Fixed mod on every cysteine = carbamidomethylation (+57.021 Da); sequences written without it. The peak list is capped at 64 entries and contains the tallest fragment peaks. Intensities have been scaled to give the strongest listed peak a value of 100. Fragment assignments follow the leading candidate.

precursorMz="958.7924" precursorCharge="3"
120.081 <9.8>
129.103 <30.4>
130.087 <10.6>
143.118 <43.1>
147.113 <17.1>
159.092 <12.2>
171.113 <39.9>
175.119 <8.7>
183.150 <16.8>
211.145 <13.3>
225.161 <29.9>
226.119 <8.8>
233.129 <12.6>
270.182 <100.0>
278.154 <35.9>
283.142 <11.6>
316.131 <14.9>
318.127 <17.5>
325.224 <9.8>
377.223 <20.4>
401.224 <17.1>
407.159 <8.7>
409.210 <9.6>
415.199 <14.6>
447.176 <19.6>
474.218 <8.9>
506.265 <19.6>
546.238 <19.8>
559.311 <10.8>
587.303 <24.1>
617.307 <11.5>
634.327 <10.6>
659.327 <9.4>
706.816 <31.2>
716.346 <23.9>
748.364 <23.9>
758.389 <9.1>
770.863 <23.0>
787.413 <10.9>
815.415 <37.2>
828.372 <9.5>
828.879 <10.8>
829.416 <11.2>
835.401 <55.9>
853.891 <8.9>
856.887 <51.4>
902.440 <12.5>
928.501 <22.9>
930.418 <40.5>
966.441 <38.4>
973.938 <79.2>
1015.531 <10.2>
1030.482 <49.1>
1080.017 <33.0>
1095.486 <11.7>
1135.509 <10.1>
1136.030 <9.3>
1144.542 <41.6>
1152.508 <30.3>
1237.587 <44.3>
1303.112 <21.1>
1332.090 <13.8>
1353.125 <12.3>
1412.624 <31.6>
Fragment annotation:
ion	m/z
b3	270.182
y17^2	973.938
y7	835.401
y15^2	856.887
y18^2	1030.482
y21^2	1237.587
a2	143.118
y20^2	1144.542
y16^2	930.418
b2	171.113
y8	966.441
b7	815.415
y2	278.154
y19^2	1080.017
y12	1412.624
y12^2	706.816
y1-H2O	129.103
y10	1152.508
b5	587.303
b6	716.346
y6	748.364
y13^2	770.863
b8	928.501
y3	377.223
int(VMWE)	546.238
y4	506.265
int(MW)	318.127
y1	147.113
b4	401.224
int(WE)	316.131
int(WEV)	415.199
W immonium	159.092
y9	1095.486
a5	559.311
y14^2 13C	828.879
y1-NH3	130.087
y5	634.327
b9	1015.531
F immonium	120.081
y14^2	828.372
y20-NH3^2	1136.030
int(SFGD)	407.159
Ranking: {"GIVMWEVLSFGDKPYGEMSNQEVMK": "99%"}
Calculated mass: 2873.3438 Da | Precursor mass error: +4.0 ppm | Cleavages seen: 22 of 24 | Measured neutral mass: 2873.355 Da | Order not fixed by the main ion series: G1-I2, P14-Y15

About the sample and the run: This one is from Homo sapiens. Precursors were fragmented using HCD.